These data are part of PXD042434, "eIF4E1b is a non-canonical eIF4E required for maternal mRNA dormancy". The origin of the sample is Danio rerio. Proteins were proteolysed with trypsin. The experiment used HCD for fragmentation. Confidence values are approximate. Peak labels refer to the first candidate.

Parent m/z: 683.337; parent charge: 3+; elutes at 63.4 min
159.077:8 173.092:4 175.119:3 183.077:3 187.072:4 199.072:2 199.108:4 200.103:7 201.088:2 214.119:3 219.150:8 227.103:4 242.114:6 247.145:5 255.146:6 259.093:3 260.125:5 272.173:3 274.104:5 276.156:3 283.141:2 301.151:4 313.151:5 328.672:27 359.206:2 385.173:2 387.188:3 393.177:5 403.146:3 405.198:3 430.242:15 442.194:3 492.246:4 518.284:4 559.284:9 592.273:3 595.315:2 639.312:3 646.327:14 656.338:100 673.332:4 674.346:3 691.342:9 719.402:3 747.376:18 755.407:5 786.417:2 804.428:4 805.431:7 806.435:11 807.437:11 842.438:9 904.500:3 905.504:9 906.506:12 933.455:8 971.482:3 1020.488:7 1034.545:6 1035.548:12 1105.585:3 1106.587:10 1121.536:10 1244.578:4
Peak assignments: 175.119 is y1; 272.173 is y2; 359.206 is y3; 430.242 is y4; 559.284 is y5; 656.338 is y6; 328.672 is y6++; 755.407 is y7; 842.438 is y8; 971.482 is y9; 1244.578 is y12; 200.103 is b2; 301.151 is b3; 592.273 is b5; 691.342 is b6; 804.428 is b7; 255.146 is y2-NH3; 639.312 is y6-NH3; 183.077 is b2-NH3; 283.141 is b3-H2O; 673.332 is b6-H2O; 786.417 is b7-H2O; 173.092 is int EA-CO; 187.072 is int GE; 199.108 is int PE-CO; 201.088 is int EA; 227.103 is int PE; 259.093 is int EE; 274.104 is int SGE; 385.173 is int PEAS; 387.188 is int ISGE; 393.177 is int QTY; 403.146 is int SGEE; 492.246 is int TYQV
Plausible peptides:
  AQTYQVISGEESVPEASPR, probability 0.99
Modifications: none; Elemental formula: C87H138N24O33; Matched intensity: 57%; Source protein: Eukaryotic translation initiation factor 4 gamma 3 isoform X1 (eif4g3a, A0A8M3BDQ6); Protein positions: 479-497; Precursor neutral mass: 2046.989 Da; Residues whose order the peaks leave open: A1-Q2, Y4-Q5, S8-E10
Likely also present: TGTAEVSSILEEK, charge 2, m/z 682.35; its peaks: 159.077 is b2; 260.125 is b3; 276.156 is y2; 405.198 is y3; 518.284 is y4; 805.431 is y7; 904.500 is y8